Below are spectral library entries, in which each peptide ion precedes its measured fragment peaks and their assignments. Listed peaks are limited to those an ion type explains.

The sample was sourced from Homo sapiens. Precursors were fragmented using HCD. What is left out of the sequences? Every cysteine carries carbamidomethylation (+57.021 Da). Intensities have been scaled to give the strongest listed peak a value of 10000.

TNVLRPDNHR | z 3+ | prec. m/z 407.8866
503.7803: 10000 = y8(2+)
454.2465: 9072 = y7(2+)
175.1190: 8843 = y1
426.2204: 7397 = y3
638.3002: 6289 = y5
216.0978: 6025 = b2
552.2898: 4531 = y9-17(2+)
560.8007: 3569 = y9(2+)
397.7036: 3311 = y6(2+)
482.2694: 1610 = internal-LRPD
110.0715: 1470 = imm H
495.2711: 1300 = y8-17(2+)
312.1771: 1296 = y2
199.0710: 1083 = b2-17
270.1920: 989 = internal-LR
389.1912: 979 = y6-17(2+)
198.0875: 970 = b2-18
369.2617: 942 = internal-VLR
112.0875: 855 = imm R-17
445.7338: 803 = y7-17(2+)
158.0924: 797 = y1-17
157.1083: 793 = y1-18
185.1649: 776 = internal-VL-28
319.6542: 771 = y5(2+)
620.2910: 768 = y5-18
252.1084: 671 = internal-NH
369.1859: 436 = internal-RPD
541.2467: 367 = y4
777.3760: 335 = y6-17
567.3294: 314 = b5-17
213.1595: 295 = internal-VL
388.7004: 285 = y6-18(2+)
Assignment confidence: 0.99

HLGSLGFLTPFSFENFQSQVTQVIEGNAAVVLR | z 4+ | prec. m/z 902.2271
799.4818: 10000 = y8
928.5241: 7080 = y9
926.5132: 6523 = b9
387.2730: 5469 = y3
557.3796: 4990 = y5
1041.6095: 4678 = y10
486.3420: 4170 = y4
825.4654: 3486 = b8
712.3806: 2817 = b7
288.2041: 2747 = y2
742.4609: 2401 = y7
175.1197: 2358 = y1
908.5024: 2045 = b9-18
463.7606: 1791 = b9(2+)
628.4165: 1753 = y6
120.0815: 1400 = imm F
1140.6836: 1196 = y11
230.1144: 1151 = internal-TQ
217.1344: 966 = internal-PF-28
897.9500: 935 = b16(2+)
329.1831: 916 = internal-QVT
565.3123: 898 = b6
314.1508: 889 = internal-PFS-18
608.2722: 844 = internal-PFSFE
722.3168: 840 = internal-PFSFEN
251.1513: 808 = b2
332.1615: 792 = internal-PFS
1170.6345: 724 = b11
911.5054: 713 = y9-17
694.3688: 709 = b7-18
1119.5601: 670 = b20(2+) isotope
215.1396: 632 = internal-LT
216.0988: 616 = internal-QS
243.1343: 608 = internal-IE
185.1656: 575 = internal-VI-28
782.4591: 574 = y8-17
245.1296: 555 = internal-PF
1369.7904: 547 = y13
454.7553: 508 = b9-18(2+)
413.2368: 498 = b8(2+)
1119.0580: 445 = b20(2+)
1110.5549: 443 = b20-17(2+)
508.2935: 436 = b5
693.8669: 405 = b13-18(2+)
1024.5837: 404 = y10-17
1257.6678: 403 = b12
213.1607: 394 = internal-VI
503.2825: 381 = b10-18(2+)
767.3934: 367 = b14(2+)
311.1722: 345 = internal-QVT-18
271.1770: 344 = y2-17
490.2804: 342 = b5-18
1268.7435: 321 = y12
Assignment confidence: 0.99